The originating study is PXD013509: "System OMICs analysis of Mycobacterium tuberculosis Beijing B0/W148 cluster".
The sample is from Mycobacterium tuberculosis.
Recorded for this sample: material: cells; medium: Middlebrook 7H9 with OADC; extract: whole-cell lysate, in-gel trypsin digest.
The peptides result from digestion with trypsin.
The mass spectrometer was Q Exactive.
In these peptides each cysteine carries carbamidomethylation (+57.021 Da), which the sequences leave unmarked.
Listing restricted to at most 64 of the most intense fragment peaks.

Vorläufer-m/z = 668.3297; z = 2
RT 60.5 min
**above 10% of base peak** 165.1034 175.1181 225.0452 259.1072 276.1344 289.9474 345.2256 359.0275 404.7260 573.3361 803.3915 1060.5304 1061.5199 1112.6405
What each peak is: y1 +R at 175.1181, y3 +AV at 345.2256, y5 +LD at 573.3361, y7 +DD at 803.3915, y10 +GSL at 1060.5304, b2 +FQ at 276.1344, b2-NH3 at 259.1072
Top candidate: FQGSLDDLDAVR [probable, 90%]
PTMs: none; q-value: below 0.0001